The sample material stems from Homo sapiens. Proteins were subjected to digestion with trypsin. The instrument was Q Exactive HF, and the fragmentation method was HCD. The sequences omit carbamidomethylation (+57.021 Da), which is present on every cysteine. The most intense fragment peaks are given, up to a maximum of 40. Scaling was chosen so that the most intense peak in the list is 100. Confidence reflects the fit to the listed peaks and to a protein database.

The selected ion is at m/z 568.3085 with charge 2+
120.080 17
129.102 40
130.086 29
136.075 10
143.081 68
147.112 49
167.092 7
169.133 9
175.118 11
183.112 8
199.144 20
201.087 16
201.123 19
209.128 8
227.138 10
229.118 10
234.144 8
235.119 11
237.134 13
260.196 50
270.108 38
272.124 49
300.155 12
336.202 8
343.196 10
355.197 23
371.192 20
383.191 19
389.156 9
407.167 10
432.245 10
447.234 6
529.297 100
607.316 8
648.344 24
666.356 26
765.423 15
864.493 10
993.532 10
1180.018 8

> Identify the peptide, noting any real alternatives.
AAEVVHPGDLK (99%)

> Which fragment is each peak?
529.297 y5, 143.081 b2, 260.196 y2, 272.124 b3, 147.112 y1, 129.102 y1-H2O, 270.108 int(PGD), 130.086 y1-NH3, 666.356 y6, 648.344 y6-H2O, 199.144 int(VV), 371.192 b4, 383.191 int(PGDL), 201.123 int(EV-CO), 201.087 int(AE), 765.423 y7, 237.134 int(VH), 300.155 int(AEV), 235.119 int(HP), 864.493 y8, 432.245 y4, 343.196 a4, 229.118 int(EV), 993.532 y9, 407.167 int(HPGD), 336.202 int(VVH), 607.316 b6